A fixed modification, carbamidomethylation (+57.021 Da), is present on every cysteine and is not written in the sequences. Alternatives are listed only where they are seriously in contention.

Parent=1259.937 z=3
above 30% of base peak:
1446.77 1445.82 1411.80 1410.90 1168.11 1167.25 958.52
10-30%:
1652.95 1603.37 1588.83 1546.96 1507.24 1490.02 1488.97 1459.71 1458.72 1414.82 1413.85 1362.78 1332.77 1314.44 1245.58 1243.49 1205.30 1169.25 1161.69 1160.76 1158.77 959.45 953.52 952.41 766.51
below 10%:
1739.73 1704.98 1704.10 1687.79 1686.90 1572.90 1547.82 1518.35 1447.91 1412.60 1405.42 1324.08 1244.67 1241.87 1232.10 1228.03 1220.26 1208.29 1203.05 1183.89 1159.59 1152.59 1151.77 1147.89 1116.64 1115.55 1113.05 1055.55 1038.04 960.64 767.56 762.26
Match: TAQSSVIDRPPPPVPGTDEFDISQQYWYQSVNR
Posterior probability: 90%
Lower-ranked matches: none
Share of listed intensity explained: 51%
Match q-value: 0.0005
Measured neutral mass: 3776.789 Da
Peak labels: y6+ (766.51) | y6+ isotope (767.56) | y7+ (952.41) | y7+ isotope (953.52) | b9+ (958.52) | b9+ isotope (959.45) | b10+ (1055.55) | y8+ (1115.55) | y8+ isotope (1116.64) | b22-H2O++ (1151.77) | b11+ (1152.59) | b22++ (1160.76) | y19++ (1167.25) | y9+ (1243.49) | y9+ isotope (1244.67) | y24++ (1410.90) | b26++ (1413.85) | b14+ (1445.82) | b14+ isotope (1446.77) | y11+ (1458.72) | y11+ isotope (1459.71) | y25++ (1488.97) | y30++ (1739.73)

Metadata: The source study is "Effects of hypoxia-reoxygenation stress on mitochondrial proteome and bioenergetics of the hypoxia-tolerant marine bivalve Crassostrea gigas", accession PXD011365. Source organism: Magallana gigas. Recorded for this sample: material: gill mitochondria; extract: phosphoprotein-enriched mitochondrial proteins. The protease here was trypsin. MS2 resolution: low (0.5 m/z tolerance).